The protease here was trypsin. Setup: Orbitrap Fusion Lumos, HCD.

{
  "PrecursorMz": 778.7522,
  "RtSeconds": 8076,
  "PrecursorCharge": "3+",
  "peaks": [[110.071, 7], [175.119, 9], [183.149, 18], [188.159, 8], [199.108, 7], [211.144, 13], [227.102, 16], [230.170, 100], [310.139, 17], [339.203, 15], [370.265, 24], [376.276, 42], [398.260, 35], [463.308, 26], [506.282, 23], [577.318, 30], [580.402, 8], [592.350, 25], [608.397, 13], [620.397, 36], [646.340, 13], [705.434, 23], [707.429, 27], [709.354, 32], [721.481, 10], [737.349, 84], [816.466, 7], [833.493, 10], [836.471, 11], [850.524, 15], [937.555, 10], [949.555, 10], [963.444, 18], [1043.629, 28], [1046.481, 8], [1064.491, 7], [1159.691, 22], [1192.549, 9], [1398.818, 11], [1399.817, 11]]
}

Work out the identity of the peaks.
183.149 PL-CO internal; 199.108 PE-CO internal; 211.144 PL internal; 227.102 PE internal; 230.170 intact tag; 339.203 PLQ internal; 376.276 y1; 463.308 y2; 506.282 b2; 577.318 b3; 592.350 y3; 705.434 y4; 709.354 a4; 737.349 b4; 816.466 y5-NH3; 833.493 y5; 963.444 b6; 1043.629 y7; 1046.481 b7-H2O; 1064.491 b7; 1192.549 b8

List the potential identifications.
#1 (+229.16)-FEAC(+57.02)PETQVPLQLESK(+229.16) (very high)

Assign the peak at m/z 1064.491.
The ion observed at m/z 1064.491 is b7. It represents the first 7 residues (FEACPET), charge 1+.